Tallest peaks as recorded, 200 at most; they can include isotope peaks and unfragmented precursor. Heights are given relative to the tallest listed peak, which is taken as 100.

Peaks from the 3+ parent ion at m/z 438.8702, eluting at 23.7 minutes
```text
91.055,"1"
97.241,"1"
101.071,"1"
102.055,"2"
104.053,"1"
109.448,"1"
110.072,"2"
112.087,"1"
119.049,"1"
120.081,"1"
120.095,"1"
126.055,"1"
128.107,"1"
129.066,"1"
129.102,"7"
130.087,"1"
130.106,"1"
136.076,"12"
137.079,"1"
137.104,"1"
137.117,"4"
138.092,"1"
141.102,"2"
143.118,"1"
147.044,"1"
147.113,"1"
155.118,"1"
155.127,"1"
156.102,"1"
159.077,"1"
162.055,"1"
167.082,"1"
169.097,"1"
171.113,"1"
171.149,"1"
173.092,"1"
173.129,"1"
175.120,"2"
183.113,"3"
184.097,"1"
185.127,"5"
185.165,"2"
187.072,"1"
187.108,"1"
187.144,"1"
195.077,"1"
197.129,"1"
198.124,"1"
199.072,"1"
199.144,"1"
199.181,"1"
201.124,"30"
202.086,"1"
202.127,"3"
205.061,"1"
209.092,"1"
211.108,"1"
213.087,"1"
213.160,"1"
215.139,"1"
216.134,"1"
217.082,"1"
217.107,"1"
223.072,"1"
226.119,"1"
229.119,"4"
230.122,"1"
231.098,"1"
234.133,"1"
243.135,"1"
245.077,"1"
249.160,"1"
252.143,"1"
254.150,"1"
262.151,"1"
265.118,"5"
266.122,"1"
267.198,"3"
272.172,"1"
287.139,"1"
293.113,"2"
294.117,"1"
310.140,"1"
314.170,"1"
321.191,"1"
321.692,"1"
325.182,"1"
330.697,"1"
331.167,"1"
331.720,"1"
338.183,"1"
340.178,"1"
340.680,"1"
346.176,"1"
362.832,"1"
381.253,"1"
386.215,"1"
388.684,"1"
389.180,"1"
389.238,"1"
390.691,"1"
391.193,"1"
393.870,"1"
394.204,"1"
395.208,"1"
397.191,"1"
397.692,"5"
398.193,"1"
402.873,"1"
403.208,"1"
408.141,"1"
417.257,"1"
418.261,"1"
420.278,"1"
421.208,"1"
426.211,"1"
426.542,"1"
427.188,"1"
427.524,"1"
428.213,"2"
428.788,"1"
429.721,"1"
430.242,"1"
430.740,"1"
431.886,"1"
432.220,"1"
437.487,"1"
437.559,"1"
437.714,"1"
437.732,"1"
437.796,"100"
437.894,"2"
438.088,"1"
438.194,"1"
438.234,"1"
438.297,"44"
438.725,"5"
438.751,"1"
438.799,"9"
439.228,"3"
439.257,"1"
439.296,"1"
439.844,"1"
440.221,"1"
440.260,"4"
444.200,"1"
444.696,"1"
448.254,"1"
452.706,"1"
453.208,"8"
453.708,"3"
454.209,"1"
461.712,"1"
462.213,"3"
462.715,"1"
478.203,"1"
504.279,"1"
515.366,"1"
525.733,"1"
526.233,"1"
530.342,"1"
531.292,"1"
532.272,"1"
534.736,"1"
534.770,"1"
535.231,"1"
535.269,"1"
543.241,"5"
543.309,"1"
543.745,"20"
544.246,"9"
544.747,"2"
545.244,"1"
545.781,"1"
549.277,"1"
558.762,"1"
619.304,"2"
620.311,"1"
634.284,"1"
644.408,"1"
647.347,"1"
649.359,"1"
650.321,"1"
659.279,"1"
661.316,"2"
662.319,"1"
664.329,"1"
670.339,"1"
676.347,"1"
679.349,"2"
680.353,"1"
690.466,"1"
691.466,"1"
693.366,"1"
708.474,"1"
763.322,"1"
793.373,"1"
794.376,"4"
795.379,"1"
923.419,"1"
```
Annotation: y(1) = 185.127 | y(2) = 314.170 | y(3) = 428.213 | y(4) = 543.241 | y(5) = 679.349 | y(5) 2+ = 340.178 | y(6) = 794.376 | y(6) 2+ = 397.692 | y(7) = 923.419 | y(7) 2+ = 462.213 | y(8) 2+ = 543.745 | y(8) 3+ = 362.832 | b(2) = 229.119 | b(7) 2+ = 444.200 | y(6)-H2O 2+ = 388.684 | y(6)-NH3 2+ = 389.180 | y(7)-H2O 2+ = 453.208 | y(8)-H2O 2+ = 534.736 | y(8)-NH3 2+ = 535.231 | b(2)-H2O = 211.108 | a(2) = 201.124 | internal ED-CO = 217.082 | internal ED = 245.077 | internal DK[+8.0142] = 252.143 | internal YE-CO = 265.118 | internal YE = 293.113 | internal YED = 408.141 | internal YEDK[+8.0142] = 544.246 | immonium E = 102.055 | immonium Y = 136.076 | immonium Y 13C = 137.079 | a(2) 13C = 202.127 | b(2) 13C = 230.122 | internal YE-CO 13C = 266.122 | internal YE 13C = 294.117 | y(5) 2+ 13C = 340.680 | y(6) 2+ 13C = 398.193 | y(7)-H2O 2+ 13C = 453.708 | y(7)-H2O 2+ 13C2 = 454.209 | y(7) 2+ 13C = 462.715 | y(5) 13C = 680.353 | y(6) 13C = 795.379
ID: DLYEDK[+8.0142]DNER[+10.0083]
Estimated confidence: near certain
Modified residues: a heavy SILAC label on K6 and a heavy SILAC label on R10
Error: +2.5 ppm
Bond coverage: 8 of 9
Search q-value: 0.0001
Protein match: Splicing factor 3A subunit 3 (noi, O46106)
Location: 59-68
Taxon: Drosophila melanogaster
Observed mass: 1313.589 Da
Order not fixed by the main ion series: D1-L2

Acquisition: The analysed material came from Drosophila melanogaster. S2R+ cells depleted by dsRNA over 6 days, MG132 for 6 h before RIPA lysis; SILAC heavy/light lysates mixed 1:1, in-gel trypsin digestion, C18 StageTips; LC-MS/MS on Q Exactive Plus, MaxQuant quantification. Recorded for this sample: strain: S2R+; material: cells; silac mix: Hakai knockdown (heavy) vs lacZ control knockdown (light), forward. Peptides were produced with trypsin as the protease. Instrument used: Q Exactive Plus. Fragmentation used: HCD.